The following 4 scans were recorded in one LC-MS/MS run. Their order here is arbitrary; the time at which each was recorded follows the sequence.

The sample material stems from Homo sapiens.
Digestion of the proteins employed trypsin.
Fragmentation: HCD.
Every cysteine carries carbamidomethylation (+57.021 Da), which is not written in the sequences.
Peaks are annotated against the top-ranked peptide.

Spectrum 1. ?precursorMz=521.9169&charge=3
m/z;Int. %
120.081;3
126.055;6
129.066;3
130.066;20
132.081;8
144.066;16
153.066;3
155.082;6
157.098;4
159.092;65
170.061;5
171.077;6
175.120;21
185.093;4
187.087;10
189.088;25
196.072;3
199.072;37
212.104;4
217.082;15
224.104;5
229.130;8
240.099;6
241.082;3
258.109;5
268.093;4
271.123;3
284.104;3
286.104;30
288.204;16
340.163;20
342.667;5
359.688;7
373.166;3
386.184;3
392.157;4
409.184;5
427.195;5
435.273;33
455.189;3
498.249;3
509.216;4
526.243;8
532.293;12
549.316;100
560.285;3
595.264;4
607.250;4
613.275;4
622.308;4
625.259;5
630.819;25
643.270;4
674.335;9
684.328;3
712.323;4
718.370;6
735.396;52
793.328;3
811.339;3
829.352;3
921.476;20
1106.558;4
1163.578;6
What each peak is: 175.12 is y1; 288.20 is y2; 435.27 is y3; 549.32 is y4; 735.40 is y5; 921.48 is y6; 1106.56 is y8; 1163.58 is y9; 630.82 is y10++; 674.34 is y11++; 217.08 is b2; 643.27 is b7; 829.35 is b8; 532.29 is y4-NH3; 718.37 is y5-NH3; 359.69 is y5-NH3++; 622.31 is y10-NH3++; 199.07 is b2-H2O; 286.10 is b3-H2O; 625.26 is b7-H2O; 811.34 is b8-H2O; 189.09 is a2; 155.08 is internal PG; 157.10 is internal SP-CO; 185.09 is internal SP; 212.10 is internal PGG; 340.16 is internal PGGQ; 373.17 is internal WW; 526.24 is internal PGGQW; 712.32 is internal PGGQWW; 120.08 is Imm-F; 159.09 is Imm-W
ID: DTSPGGQWWNFLR
Chance of being right: 99%
RT: 59.5 min

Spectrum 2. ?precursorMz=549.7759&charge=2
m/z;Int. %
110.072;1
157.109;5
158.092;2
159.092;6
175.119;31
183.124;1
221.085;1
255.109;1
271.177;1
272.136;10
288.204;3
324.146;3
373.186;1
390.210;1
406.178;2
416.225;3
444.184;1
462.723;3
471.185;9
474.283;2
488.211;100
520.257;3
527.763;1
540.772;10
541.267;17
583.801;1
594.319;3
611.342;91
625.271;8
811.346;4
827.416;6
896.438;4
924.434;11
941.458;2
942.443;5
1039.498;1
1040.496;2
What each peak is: 175.12 is y1; 288.20 is y2; 474.28 is y3; 611.34 is y4; 827.42 is y6; 942.44 is y7; 272.14 is b2; 373.19 is b3; 488.21 is b4; 625.27 is b5; 811.35 is b6; 406.18 is b6++; 924.43 is b7; 462.72 is b7++; 157.11 is y1-H2O; 158.09 is y1-NH3; 271.18 is y2-NH3; 594.32 is y4-NH3; 255.11 is b2-NH3; 471.19 is b4-NH3; 896.44 is a7; 540.77 is prec-H2O++; 541.27 is prec-NH3++; 324.15 is internal HW; 110.07 is Imm-H; 159.09 is Imm-W
ID: RDTDHWLR
Chance of being right: 99%
RT: 25.9 min

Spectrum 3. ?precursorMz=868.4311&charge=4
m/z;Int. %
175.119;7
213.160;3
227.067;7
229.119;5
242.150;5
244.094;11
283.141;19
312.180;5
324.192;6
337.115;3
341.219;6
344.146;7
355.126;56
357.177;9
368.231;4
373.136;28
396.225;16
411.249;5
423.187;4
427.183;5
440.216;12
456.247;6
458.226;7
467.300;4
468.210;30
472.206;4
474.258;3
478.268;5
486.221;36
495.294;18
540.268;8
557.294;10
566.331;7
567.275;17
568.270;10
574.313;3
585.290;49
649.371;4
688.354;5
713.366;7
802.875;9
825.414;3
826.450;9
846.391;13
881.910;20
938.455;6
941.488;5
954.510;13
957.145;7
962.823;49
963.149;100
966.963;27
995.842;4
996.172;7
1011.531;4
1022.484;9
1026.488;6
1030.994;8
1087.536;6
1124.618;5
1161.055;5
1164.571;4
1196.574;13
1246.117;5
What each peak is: 175.12 is y1; 312.18 is y2; 411.25 is y3; 574.31 is y4; 688.35 is y5; 825.41 is y6; 1026.49 is y8; 802.88 is y13++; 846.39 is y14++; 881.91 is y15++; 938.46 is y16++; 966.96 is y17++; 1030.99 is y18++; 1087.54 is y19++; 1161.06 is y20++; 1196.57 is y21++; 1246.12 is y22++; 995.84 is y27+++; 373.14 is b3; 486.22 is b4; 585.29 is b5; 1022.48 is y18-NH3++; 1164.57 is y21-CH4SO++; 227.07 is b2-H2O; 355.13 is b3-H2O; 468.21 is b4-H2O; 567.28 is b5-H2O; 458.23 is a4; 557.29 is a5; 213.16 is internal LV; 242.15 is internal QL; 244.09 is internal DQ; 283.14 is internal PGQ; 341.22 is internal QLV; 357.18 is internal DQL; 396.23 is internal PGQL; 456.25 is internal DQLV; 495.29 is internal PGQLV; 566.33 is internal PGQLVA; 996.17 is y27+++ isotope
ID: EDQLVPGQLVAM(+15.99)LQGIASGMNYLSNHNYVHR
Chance of being right: 99%
RT: 61.2 min

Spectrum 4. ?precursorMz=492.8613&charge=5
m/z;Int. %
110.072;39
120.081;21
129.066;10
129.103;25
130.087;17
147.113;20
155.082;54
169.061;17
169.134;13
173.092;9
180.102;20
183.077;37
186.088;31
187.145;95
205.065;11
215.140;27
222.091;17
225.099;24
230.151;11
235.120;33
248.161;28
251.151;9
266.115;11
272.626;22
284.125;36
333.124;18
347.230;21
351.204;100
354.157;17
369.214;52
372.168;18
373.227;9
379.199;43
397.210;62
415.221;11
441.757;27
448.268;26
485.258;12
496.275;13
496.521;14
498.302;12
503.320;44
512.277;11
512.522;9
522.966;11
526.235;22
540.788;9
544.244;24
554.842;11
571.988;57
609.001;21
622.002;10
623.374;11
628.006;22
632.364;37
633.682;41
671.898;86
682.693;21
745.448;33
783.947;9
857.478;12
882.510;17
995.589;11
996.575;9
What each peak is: 147.11 is y1; 248.16 is y2; 347.23 is y3; 503.32 is y5; 632.36 is y6; 745.45 is y7; 373.23 is y7++; 882.51 is y8; 441.76 is y8++; 995.59 is y9; 498.30 is y9++; 554.84 is y10++; 623.37 is y11++; 671.90 is y12++; 448.27 is y12+++; 783.95 is y14++; 522.97 is y14+++; 857.48 is y15++; 571.99 is y15+++; 633.68 is y17+++; 682.69 is y18+++; 415.22 is b4; 129.10 is y1-H2O; 130.09 is y1-NH3; 230.15 is y2-H2O; 215.14 is y4-NH3++; 183.08 is b2-H2O; 284.13 is b3-H2O; 397.21 is b4-H2O; 544.24 is b5-H2O; 173.09 is a2; 186.09 is internal GQ; 205.07 is internal M(+15.99)G; 225.10 is internal SH; 235.12 is internal HP; 251.15 is internal HI; 333.12 is internal M(+15.99)GQ; 354.16 is internal FSH-H2O; 372.17 is internal FSH; 110.07 is Imm-H; 120.08 is Imm-F
ID: EATIM(+15.99)GQFSHPHILHLEGVVTK
Chance of being right: 99%
RT: 40.9 min